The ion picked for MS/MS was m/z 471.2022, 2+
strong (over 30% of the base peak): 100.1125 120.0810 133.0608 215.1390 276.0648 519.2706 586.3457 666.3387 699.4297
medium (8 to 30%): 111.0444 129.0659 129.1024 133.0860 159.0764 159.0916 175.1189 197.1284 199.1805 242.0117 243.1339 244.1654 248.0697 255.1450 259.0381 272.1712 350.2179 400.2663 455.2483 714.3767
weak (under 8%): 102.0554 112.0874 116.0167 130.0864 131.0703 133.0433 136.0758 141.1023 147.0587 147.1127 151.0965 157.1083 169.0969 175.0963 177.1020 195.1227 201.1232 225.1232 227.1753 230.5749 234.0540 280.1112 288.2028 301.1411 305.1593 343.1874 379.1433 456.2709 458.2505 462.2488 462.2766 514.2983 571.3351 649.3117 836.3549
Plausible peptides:
1. DC(+57.02)FGC(+71.04)LR	0.90
Formula: C38H60N12O12S2 | Share of listed intensity explained: 33% | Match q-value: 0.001 | Neutral mass: 940.390 Da | Residues whose order the peaks leave open: D1-C2
Annotated peaks:
* 112.0874 = imm R-NH3
* 120.0810 = imm F
* 133.0433 = imm C(cam)
* 157.1083 = y1-H2O
* 175.1189 = y1
* 248.0697 = a2
* 276.0648 = b2
* 288.2028 = y2
* 379.1433 = FGC(+71.04) internal
* 462.2488 = y3
* 519.2706 = y4
* 649.3117 = y5-NH3
* 666.3387 = y5

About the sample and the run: The material is from Mus musculus. Peptides were produced with trypsin as the protease. Source instrument: Q Exactive HF. Fragment peaks have been charge-reduced to 1+ wherever their charge could be determined.